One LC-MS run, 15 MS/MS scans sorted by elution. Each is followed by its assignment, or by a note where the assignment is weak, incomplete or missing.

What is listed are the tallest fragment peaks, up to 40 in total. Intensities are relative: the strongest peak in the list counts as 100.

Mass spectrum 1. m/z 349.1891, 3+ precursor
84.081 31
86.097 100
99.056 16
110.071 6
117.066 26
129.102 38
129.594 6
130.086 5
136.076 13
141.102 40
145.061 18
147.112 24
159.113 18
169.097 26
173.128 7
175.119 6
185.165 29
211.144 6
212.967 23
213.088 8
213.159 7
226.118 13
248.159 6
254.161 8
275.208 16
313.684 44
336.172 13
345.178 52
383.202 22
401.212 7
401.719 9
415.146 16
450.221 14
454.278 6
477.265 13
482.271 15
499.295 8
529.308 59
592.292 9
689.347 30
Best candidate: GSVLPN(+0.98)SDKK 0.99
PTMs: deamidation on N6
Matched intensity: 59%
Bond coverage: 7 of 9
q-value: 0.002
Source protein: Sterol carrier protein 2 (SCP2, P07857)
Protein's organism: Bos taurus
Neutral mass: 1044.545 Da
Residues whose order the peaks leave open: G1-S2, S7-D8
Fragment matches:
86.097	imm(L/I)
345.178	y_6 2+
129.102	y_1-H2O
84.081	imm(K-NH3)
689.347	y_6
185.165	int(VL-CO)
117.066	a_2
147.112	y_1
145.061	b_2
275.208	y_2
415.146	int(PN(+0.98)SD)
450.221	b_9 2+
226.118	b_3-H2O
336.172	y_6-H2O 2+
477.265	y_4
401.719	y_7 2+
592.292	y_5
213.088	int(PN(+0.98))
213.159	int(VL)
129.594	y_2-NH3 2+
211.144	int(LP)
130.086	y_1-NH3

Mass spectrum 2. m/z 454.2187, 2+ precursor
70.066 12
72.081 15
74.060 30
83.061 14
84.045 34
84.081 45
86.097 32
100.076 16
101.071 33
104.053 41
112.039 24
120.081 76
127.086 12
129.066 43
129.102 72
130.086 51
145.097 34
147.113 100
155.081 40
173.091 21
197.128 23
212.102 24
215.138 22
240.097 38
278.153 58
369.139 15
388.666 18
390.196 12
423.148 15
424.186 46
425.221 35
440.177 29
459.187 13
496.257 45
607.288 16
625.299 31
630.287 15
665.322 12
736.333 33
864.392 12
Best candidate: AT(-18.01)QEAFMK 0.85
PTMs: dehydration on T2
Matched intensity: 60%
Bond coverage: 6 of 7
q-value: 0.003
Source protein: Fructose-bisphosphate aldolase (ALDOB, G3MXL6)
Protein's organism: Bos taurus
Neutral mass: 906.423 Da
Residues whose order the peaks leave open: A1-T2
Fragment matches:
147.113	y_1
120.081	imm(F)
129.102	y_1-H2O
278.153	y_2
130.086	y_1-NH3
84.081	imm(K-NH3)
496.257	y_4
104.053	imm(M)
155.081	b_2
425.221	y_3
84.045	imm(E-H2O)
101.071	imm(Q)
736.333	y_6-NH3
625.299	y_5
212.102	int(T(-18.01)Q)
607.288	y_5-H2O
630.287	b_6
127.086	a_2

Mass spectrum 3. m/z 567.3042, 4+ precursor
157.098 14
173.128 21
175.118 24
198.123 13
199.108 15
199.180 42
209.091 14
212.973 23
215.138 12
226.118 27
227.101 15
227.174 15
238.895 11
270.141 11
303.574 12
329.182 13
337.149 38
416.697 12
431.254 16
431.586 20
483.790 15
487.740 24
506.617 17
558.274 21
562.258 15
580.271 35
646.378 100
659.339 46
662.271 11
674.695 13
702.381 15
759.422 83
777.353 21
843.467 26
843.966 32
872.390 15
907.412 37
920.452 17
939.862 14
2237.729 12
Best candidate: EPQPQPAPEPVEKPLREPAR selected as M+1 0.90
PTMs: none
Matched intensity: 56%
Bond coverage: 6 of 19
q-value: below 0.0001
Source protein: Telomeric repeat-binding factor 2 (TERF2, A0AAA9SI19)
Protein's organism: Bos taurus
Neutral mass: 2265.188 Da (M+1 peak)
Residues whose order the peaks leave open: E1-P2, Q3-Q5, P6-A7, P8-E9, P10-E12, K13-A19
Fragment matches:
646.378	y_11 2+
759.422	y_13 2+
337.149	b_3-H2O
580.271	b_5
843.966	y_15 2+ isotope
226.118	int(PQ)
843.467	y_15 2+
175.118	y_1
431.586	y_11 3+ isotope
506.617	y_13 3+
431.254	y_11 3+
483.790	y_8 2+
227.101	b_2
702.381	y_12-NH3 2+
199.108	a_2
562.258	b_5-H2O
209.091	b_2-H2O
198.123	int(PQ-CO)

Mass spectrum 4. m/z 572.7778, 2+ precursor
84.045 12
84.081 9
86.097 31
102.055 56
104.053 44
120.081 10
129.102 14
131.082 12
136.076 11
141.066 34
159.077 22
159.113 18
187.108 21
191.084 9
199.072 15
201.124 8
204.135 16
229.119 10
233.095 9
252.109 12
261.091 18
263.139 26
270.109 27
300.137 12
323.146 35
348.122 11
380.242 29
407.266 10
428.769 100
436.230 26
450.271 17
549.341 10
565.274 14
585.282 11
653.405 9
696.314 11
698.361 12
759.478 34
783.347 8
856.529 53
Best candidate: VSMELGGHAPF 0.80
Neutral mass: 1143.541 Da
Fragment matches:
102.055	imm(E)
104.053	imm(M)
323.146	int(GGHA)
86.097	imm(L/I)
263.139	y_2
187.108	b_2
159.113	a_2
698.361	y_7
300.137	b_3-H2O
252.109	int(GGH)
84.045	imm(E-H2O)
585.282	y_6
348.122	int(SME)
120.081	imm(F)

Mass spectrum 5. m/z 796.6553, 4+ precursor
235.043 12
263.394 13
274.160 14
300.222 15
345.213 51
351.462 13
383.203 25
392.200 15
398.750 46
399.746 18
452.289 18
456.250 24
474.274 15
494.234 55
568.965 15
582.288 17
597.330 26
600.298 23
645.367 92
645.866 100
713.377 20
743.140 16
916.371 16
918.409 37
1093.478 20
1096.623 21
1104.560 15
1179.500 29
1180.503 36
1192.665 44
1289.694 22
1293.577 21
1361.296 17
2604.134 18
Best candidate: GTAAADLLSSSPESQHGGPQPPGGGQPLLQPTK selected as M+3 0.50; GTAAADLLSSSPESQ(+0.98)HGGPQPPGGGQPLLQPTK selected as M+2 0.05
A deamidated peptide is hard to tell from a heavier isotope of the unmodified one.
Neutral mass: 3182.592 Da (M+3 peak)
Fragment matches for the first candidate:
645.866	y_13 2+ isotope
645.367	y_13 2+
494.234	int(PPGGGQ)
345.213	y_3
398.750	y_7 2+
1192.665	y_12
456.250	y_4-NH3
600.298	b_7
713.377	b_8
452.289	int(QPLL)
582.288	b_7-H2O

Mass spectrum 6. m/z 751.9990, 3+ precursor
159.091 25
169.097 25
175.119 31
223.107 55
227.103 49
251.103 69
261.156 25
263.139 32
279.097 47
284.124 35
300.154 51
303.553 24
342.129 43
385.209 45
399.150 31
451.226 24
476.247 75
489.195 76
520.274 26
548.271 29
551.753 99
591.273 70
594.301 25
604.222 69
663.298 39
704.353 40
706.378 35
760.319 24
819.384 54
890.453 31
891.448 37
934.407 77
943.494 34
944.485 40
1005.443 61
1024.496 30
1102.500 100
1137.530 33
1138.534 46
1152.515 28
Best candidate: YDLGVDPEFDPADDLDGGTNK selected as M+1 0.99
PTMs: none
Matched intensity: 62%
Bond coverage: 11 of 20
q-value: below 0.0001
Source protein: Harmonin (USH1C, Q3MHQ0)
Protein's organism: Bos taurus
Neutral mass: 2252.975 Da (M+1 peak)
Residues whose order the peaks leave open: Y1-D2, L3-V5, P7-D10, G17-T19, N20-K21
Fragment matches:
1102.500	y_11
551.753	y_11 2+
934.407	y_9
489.195	int(DPEF)
476.247	y_5
591.273	y_6
251.103	a_2
1005.443	y_10
819.384	y_8
227.103	int(PE)
279.097	b_2
385.209	int(DLGV)
342.129	int(DPE)
704.353	y_7
663.298	b_6
284.124	int(DPA)
399.150	int(DPAD)
548.271	b_5
520.274	a_5
169.097	int(PA)
261.156	y_2

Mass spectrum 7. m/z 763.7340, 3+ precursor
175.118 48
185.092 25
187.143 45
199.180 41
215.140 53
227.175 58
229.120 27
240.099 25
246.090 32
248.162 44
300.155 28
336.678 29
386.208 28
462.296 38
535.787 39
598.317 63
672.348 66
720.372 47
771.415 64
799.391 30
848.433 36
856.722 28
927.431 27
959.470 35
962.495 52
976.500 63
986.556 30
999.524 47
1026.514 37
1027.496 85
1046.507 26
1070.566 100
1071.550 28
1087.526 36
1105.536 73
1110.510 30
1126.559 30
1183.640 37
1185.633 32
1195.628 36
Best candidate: RTPM(+15.99)GIVLDALEQQEETITK selected as M+1 0.95
PTMs: oxidation on M4
Matched intensity: 57%
Bond coverage: 11 of 19
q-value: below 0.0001
Source protein: PRA1 family protein 3 (ARL6IP5, Q5E9M1)
Protein's organism: Bos taurus
Neutral mass: 2288.180 Da (M+1 peak)
Residues whose order the peaks leave open: R1-I6, L8-D9, T17-I18
Fragment matches:
1070.566	b_10
1105.536	y_9
672.348	b_6
771.415	b_7
976.500	y_8
215.140	int(TI)
720.372	y_6
999.524	b_9
187.143	int(TI-CO)
248.162	y_2
535.787	b_10 2+
462.296	y_4
1183.640	b_11
848.433	y_7
1087.526	y_9-H2O
959.470	y_8-NH3
336.678	b_6 2+
386.208	b_7 2+
300.155	int(LDA)
1071.550	b_19 2+
229.120	int(LD)

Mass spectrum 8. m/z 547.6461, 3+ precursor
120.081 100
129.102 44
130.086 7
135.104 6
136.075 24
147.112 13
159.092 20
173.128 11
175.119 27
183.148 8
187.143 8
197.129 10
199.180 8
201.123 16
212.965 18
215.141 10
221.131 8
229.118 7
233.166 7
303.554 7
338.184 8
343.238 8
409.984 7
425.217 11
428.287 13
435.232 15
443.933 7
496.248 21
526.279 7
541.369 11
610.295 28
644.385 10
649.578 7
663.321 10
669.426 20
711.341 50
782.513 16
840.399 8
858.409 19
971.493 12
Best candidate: KVSIIQLFTNASYR selected as M+1 0.99
PTMs: none
Matched intensity: 61%
Bond coverage: 10 of 13
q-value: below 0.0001
Source protein: Solute carrier family 2, facilitated glucose transporter member 2 (SLC2A2, P58351)
Protein's organism: Bos taurus
Neutral mass: 1639.916 Da (M+1 peak)
Residues whose order the peaks leave open: K1-I4
Fragment matches:
120.081	imm(F)
711.341	y_6
610.295	y_5
175.119	y_1
136.075	imm(Y)
496.248	y_4
669.426	b_6
858.409	y_7
201.123	int(SI)
782.513	b_7
428.287	b_4
971.493	y_8
173.128	int(SI-CO)
541.369	b_5
425.217	y_3
338.184	y_2
840.399	y_7-H2O

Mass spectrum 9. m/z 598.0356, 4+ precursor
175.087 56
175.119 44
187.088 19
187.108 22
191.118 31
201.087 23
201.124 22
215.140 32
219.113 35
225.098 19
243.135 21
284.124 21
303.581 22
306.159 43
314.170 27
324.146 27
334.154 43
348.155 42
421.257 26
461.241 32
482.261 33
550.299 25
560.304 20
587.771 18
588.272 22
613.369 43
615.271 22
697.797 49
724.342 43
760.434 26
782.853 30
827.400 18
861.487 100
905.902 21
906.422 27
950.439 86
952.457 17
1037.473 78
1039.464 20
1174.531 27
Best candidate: FAELVYTGFWHSPEC(+71.04)EFVR selected as M+1 0.99
PTMs: propionamide on C15
Matched intensity: 61%
Bond coverage: 12 of 18
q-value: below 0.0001
Source protein: Argininosuccinate synthase (ASS1, P14568)
Protein's organism: Bos taurus
Neutral mass: 2388.113 Da (M+1 peak)
Residues whose order the peaks leave open: F1-A2, Y6-T7, G8-W10, P13-E14, F17-V18
Fragment matches:
950.439	y_7
1037.473	y_8
175.119	y_1
334.154	int(FW)
724.342	y_5
306.159	int(FW-CO)
348.155	b_3
219.113	b_2
215.140	int(EL-CO)
461.241	b_4
191.118	a_2
782.853	y_12 2+
1174.531	y_9
324.146	int(WH)
314.170	int(AEL)
421.257	y_3
550.299	y_4
201.087	int(AE)
588.272	y_9 2+ isotope
243.135	int(EL)
905.902	y_14-H2O 2+
560.304	b_5
225.098	int(HS)
587.771	y_9 2+

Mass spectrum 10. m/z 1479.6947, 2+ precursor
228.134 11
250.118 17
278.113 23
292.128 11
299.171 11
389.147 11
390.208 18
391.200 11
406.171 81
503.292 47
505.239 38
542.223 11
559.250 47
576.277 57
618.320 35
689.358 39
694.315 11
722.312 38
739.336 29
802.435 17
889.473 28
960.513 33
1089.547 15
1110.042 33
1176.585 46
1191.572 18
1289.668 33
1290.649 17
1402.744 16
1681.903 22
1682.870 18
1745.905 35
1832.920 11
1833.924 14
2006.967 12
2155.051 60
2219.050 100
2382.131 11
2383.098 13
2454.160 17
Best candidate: NYQVAYPDC(+71.04)SPVM(+15.99)ILSEASLADLNTR selected as M+1 0.90
PTMs: propionamide on C9 and oxidation on M13
Matched intensity: 87%
Bond coverage: 19 of 25
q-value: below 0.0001
Source protein: Mitochondrial amidoxime reducing component 2 (MTARC2, Q1LZH1)
Protein's organism: Bos taurus
Neutral mass: 2957.375 Da (M+1 peak)
Residues whose order the peaks leave open: N1-Y2, P7-D8, P11-M13, N24-R26
Fragment matches:
2219.050	y_20
406.171	b_3
576.277	b_5
503.292	y_4
559.250	b_5-NH3
1176.585	y_11
689.358	y_6
505.239	b_4
722.312	b_6-NH3
618.320	y_5
1745.905	y_16
960.513	y_9
1110.042	y_20 2+
1289.668	y_12
739.336	b_6
889.473	y_8
278.113	b_2
1681.903	y_16-CH4SO
390.208	y_3
1191.572	y_21 2+
802.435	y_7
250.118	a_2
1402.744	y_13
1089.547	y_10
1833.924	y_17 isotope
2006.967	y_18
292.128	int(YQ)
228.134	int(QV)
299.171	int(QVA)
389.147	b_3-NH3
2382.131	y_21
1832.920	y_17
391.200	int(YQV)

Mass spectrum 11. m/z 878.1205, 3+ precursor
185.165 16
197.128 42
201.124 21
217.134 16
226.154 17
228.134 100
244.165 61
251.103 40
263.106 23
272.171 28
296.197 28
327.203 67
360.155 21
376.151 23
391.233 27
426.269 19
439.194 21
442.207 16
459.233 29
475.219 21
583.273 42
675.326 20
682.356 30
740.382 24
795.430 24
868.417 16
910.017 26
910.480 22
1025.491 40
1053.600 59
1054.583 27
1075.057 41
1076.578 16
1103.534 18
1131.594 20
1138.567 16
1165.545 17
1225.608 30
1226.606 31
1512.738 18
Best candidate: LNVVGPPGGQSLC(+71.04)LSLDDLYQFPK selected as M+1 0.98
PTMs: propionamide on C13
Matched intensity: 48%
Bond coverage: 12 of 23
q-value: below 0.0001
Source protein: Sulfite oxidase, mitochondrial (SUOX, Q3MHX0)
Protein's organism: Bos taurus
Neutral mass: 2631.340 Da (M+1 peak)
Residues whose order the peaks leave open: L1-N2, G5-L12, C13-L14, Y20-Q21, P23-K24
Fragment matches:
228.134	b_2
327.203	b_3
244.165	y_2
1025.491	y_8
1226.606	y_10 isotope
682.356	y_5
1225.608	y_10
391.233	y_3
795.430	y_6
910.480	y_7
201.124	int(SL)
439.194	int(YQF)
426.269	b_4
1103.534	y_20 2+
1512.738	y_12
226.154	y_2-H2O
1138.567	y_9

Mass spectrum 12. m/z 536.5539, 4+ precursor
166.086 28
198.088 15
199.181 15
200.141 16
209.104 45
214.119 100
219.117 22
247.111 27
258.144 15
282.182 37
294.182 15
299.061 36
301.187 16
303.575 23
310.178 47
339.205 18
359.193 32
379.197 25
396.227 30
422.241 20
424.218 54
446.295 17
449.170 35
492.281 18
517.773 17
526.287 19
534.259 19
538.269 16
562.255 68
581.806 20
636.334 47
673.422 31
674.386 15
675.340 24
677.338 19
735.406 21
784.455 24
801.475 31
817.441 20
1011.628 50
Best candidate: M(+15.99)VSDLIASGIQPLQNLSVLK selected as M+1 0.90
PTMs: oxidation on M1
Matched intensity: 36%
Bond coverage: 8 of 19
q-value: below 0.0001
Source protein: Maleylacetoacetate isomerase (GSTZ1, A0AAA9TXU3)
Protein's organism: Bos taurus
Neutral mass: 2142.186 Da (M+1 peak)
Residues whose order the peaks leave open: M1-V2, S3-D4, A7-Q11, P12-L13, N15-L16, S17-K20
Fragment matches:
562.255	b_5
1011.628	y_9
449.170	b_4
801.475	y_7
673.422	y_6
396.227	int(GIQP)
247.111	b_2
784.455	y_7-NH3
675.340	b_6
219.117	a_2
534.259	a_5
339.205	int(IQP)
446.295	y_4
258.144	int(SGI)

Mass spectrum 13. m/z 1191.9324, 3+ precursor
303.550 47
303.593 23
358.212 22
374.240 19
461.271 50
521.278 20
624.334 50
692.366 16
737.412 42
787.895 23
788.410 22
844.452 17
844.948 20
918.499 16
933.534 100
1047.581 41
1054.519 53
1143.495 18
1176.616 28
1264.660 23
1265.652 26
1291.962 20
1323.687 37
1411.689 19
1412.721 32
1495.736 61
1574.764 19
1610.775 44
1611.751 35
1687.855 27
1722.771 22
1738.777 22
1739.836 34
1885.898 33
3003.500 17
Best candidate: YKLDKENYPIFYLFQDGDFENPVLYSGAVK selected as M+1 0.90
PTMs: none
Matched intensity: 69%
Bond coverage: 14 of 29
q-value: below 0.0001
Source protein: Endoplasmic reticulum resident protein 29 (ERP29, P81623)
Protein's organism: Bos taurus
Neutral mass: 3572.775 Da (M+1 peak)
Residues whose order the peaks leave open: Y1-Y8, P9-I10, F11-Y12, F14-Q15, G17-D18, P22-V23, G27-K30
Fragment matches:
933.534	y_9
1495.736	y_14
1054.519	b_8
461.271	y_5
624.334	y_6
1610.775	y_15
737.412	y_7
1047.581	y_10
1323.687	y_12
1885.898	y_17
1176.616	y_11
1687.855	b_13
1265.652	b_10 isotope
1264.660	b_10
787.895	b_12 2+
358.212	int(PIF)
521.278	int(YPIF)
844.948	b_13 2+ isotope
374.240	y_4
1574.764	b_12
844.452	b_13 2+

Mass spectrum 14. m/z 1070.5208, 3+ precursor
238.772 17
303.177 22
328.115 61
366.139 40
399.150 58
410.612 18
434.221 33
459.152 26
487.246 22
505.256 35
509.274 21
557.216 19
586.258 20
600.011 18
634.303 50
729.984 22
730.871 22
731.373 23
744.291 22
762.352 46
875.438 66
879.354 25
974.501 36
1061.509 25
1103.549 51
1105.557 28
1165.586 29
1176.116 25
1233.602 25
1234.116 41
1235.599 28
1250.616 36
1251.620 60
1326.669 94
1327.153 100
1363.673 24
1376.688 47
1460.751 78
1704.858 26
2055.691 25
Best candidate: MYPADDSVPLSAGTVDQPLFEVIQEAMQR selected as M+2 0.80; MYPADDSVPLSAGTVDQ(+0.98)PLFEVIQEAMQR selected as M+1 0.05
A deamidated peptide is hard to tell from a heavier isotope of the unmodified one.
Source protein: Glycogen debranching enzyme (AGL, A0AAA9SJD1)
Protein's organism: Bos taurus
Neutral mass: 3208.541 Da (M+2 peak)
Fragment matches for the first candidate:
1460.751	y_12
875.438	y_7
1251.620	y_10 isotope
399.150	int(PADD)
1103.549	y_9
634.303	y_5
762.352	y_6
974.501	y_8
1250.616	y_10
505.256	y_4
434.221	y_3
1233.602	y_10-NH3
879.354	b_8
731.373	y_12 2+ isotope
303.177	y_2
487.246	y_4-H2O
730.871	y_12 2+

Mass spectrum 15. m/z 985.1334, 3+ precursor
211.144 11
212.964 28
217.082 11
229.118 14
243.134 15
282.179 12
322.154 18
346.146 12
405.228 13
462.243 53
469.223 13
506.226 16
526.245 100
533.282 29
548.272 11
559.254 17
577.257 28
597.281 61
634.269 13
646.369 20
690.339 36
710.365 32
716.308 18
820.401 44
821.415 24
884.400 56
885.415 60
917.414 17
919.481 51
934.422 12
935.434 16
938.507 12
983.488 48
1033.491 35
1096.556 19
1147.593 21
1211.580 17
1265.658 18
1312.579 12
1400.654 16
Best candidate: AAFDTAIDEVLEEFSTDIVC(+71.04)LAGFM(+15.99)R selected as M+3 0.99
PTMs: propionamide on C20 and oxidation on M25
Matched intensity: 68%
Bond coverage: 14 of 25
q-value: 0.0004
Source protein: Trifunctional purine biosynthetic protein adenosine-3 (GART, Q59A32)
Protein's organism: Bos taurus
Neutral mass: 2952.378 Da (M+3 peak)
Residues whose order the peaks leave open: A1-T5, D8-E9, L11-T16, M25-R26
Fragment matches:
526.245	y_4
597.281	y_5
884.400	y_7
462.243	y_4-CH4SO
919.481	y_8-CH4SO
983.488	y_8
690.339	b_7
1033.491	b_10
710.365	y_6
533.282	y_5-CH4SO
577.257	b_6
1147.593	y_10-CH4SO
646.369	y_6-CH4SO
1096.556	y_9
322.154	y_2
1211.580	y_10
559.254	b_6-H2O
506.226	b_5
243.134	int(LE)
229.118	int(ID)
469.223	y_3
934.422	b_9
217.082	int(DT)

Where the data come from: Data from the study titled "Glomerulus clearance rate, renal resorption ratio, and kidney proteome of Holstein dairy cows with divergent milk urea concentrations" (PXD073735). Organism: Bos taurus. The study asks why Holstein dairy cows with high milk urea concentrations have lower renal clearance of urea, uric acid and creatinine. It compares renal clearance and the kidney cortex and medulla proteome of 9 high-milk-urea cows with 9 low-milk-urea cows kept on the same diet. Recorded for this sample: strain: German Holstein; material: kidney cortex and medulla; medium: total mixed ration, 15% crude protein. Proteins were subjected to digestion with trypsin. MS used: Q Exactive HF.